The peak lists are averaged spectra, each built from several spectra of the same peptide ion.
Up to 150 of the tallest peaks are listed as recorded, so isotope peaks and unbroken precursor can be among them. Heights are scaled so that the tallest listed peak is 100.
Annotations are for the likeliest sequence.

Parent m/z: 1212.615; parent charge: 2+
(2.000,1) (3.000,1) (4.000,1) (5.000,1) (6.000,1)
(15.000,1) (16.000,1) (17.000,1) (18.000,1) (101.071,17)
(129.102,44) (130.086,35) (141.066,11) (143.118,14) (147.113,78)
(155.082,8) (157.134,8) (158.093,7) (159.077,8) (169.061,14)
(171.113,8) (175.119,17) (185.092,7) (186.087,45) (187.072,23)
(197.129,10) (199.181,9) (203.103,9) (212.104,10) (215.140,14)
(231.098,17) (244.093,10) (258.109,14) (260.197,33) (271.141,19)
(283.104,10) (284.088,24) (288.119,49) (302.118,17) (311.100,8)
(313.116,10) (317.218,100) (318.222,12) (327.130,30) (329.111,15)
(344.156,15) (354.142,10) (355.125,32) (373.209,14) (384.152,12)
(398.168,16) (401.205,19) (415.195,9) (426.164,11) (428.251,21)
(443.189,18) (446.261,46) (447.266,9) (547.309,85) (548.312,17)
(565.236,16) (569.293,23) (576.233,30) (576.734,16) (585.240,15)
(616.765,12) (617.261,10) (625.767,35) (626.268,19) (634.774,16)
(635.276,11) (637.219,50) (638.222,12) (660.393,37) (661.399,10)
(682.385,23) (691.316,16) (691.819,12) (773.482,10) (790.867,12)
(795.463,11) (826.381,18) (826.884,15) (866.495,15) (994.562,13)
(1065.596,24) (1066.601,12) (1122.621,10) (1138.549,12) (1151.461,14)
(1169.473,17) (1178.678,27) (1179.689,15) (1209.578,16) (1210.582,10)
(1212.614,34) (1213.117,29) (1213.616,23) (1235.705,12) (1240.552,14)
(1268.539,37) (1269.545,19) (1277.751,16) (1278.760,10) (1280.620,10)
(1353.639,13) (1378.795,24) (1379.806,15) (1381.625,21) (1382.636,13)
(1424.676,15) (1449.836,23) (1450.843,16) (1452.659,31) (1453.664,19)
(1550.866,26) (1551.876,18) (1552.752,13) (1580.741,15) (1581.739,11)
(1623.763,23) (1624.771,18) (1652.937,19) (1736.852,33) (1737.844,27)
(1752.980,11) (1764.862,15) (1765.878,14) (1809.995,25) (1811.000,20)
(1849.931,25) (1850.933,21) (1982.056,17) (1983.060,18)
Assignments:
- 101.07: Imm-Q
- 129.10: y1-H2O+
- 130.09: y1-NH3+
- 147.11: y1+
- 158.09: a2+
- 169.06: b2-NH3+
- 186.09: b2+
- 244.09: internal AGD
- 258.11: internal DAA
- 260.20: y2+
- 271.14: internal AQA
- 283.10: b3-H2O+
- 284.09: b3-NH3+
- 317.22: y3+
- 318.22: y3+ iso1
- 354.14: b4-H2O+
- 355.13: b4-NH3+
- 373.21: internal TATV
- 415.20: a5+
- 426.16: b5-NH3+
- 443.19: b5+
- 569.29: y5+
- 682.39: y6+
- 795.46: y7+
- 866.50: y8+
- 994.56: y9+
- 1065.60: y10+
- 1066.60: y10+ iso1
- 1178.68: y11+
- 1179.69: y11+ iso1
- 1212.61: parent++
- 1213.12: parent++ iso1
- 1213.62: parent++ iso2
- 1277.75: y12+
- 1278.76: y12+ iso1
- 1378.80: y13+
- 1379.81: y13+ iso1
- 1449.84: y14+
- 1450.84: y14+ iso1
- 1550.87: y15+
- 1551.88: y15+ iso1
- 1752.98: y17+
- 1810.00: y18+
- 1811.00: y18+ iso1
- 1982.06: y20+
- 1983.06: y20+ iso1
Assignment: ANDAAGDGTTTATVLAQAIITEGLK + a sodium ion in place of a proton (+21.982 Da) (site open)
Probability correct: 0.98
From protein: Chaperonin GroEL (groEL, P0A6F5)

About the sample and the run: This one is from Escherichia coli. The method of fragmentation was HCD.